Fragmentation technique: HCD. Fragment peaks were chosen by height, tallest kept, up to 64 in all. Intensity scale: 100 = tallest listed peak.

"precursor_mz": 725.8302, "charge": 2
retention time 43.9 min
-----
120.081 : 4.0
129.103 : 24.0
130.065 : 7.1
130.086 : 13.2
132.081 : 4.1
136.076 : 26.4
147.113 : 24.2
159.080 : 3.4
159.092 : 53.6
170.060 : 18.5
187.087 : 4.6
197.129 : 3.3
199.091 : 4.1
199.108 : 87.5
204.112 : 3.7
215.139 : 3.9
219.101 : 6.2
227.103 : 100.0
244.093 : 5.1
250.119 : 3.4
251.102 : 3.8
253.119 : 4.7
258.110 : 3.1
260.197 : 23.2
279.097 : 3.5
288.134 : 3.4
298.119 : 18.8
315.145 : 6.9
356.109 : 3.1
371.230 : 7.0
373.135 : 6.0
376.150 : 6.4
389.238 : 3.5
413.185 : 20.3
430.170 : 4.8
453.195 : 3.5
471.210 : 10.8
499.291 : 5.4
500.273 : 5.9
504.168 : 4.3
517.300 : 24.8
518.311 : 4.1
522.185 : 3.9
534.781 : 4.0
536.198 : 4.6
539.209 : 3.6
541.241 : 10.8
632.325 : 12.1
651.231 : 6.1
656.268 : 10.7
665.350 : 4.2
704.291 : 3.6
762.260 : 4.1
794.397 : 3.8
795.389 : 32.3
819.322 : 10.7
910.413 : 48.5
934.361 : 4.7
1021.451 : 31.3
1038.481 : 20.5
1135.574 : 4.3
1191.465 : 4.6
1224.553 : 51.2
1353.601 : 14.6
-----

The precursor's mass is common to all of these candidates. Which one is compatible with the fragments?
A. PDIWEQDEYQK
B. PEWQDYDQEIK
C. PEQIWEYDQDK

It's B: PEWQDYDQEIK. Matched b and y ions per candidate: 2 for A, 17 for B and 4 for C.

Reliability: 0.99
Labelled peaks: 227.103 = b2, 199.108 = a2, 159.092 = immonium W, 1224.553 = y9, 910.413 = y7, 795.389 = y6, 1021.451 = y8-NH3, 136.076 = immonium Y, 517.300 = y4, 147.113 = y1, 129.103 = y1-H2O, 260.197 = y2, 1038.481 = y8, 413.185 = b3, 1353.601 = y10, 130.086 = y1-NH3, 632.325 = y5, 541.241 = b4, 656.268 = b5, 819.322 = b6, 371.230 = y3-H2O, 315.145 = internal-WQ, 373.135 = internal-DQE, 500.273 = y4-NH3, 499.291 = y4-H2O, 244.093 = internal-QD, 430.170 = internal-WQD, 934.361 = b7, 536.198 = internal-YDQE, 1191.465 = b9, 522.185 = internal-QDYD, 251.102 = internal-DY-CO, 279.097 = internal-DY, 389.238 = y3, 258.110 = internal-QE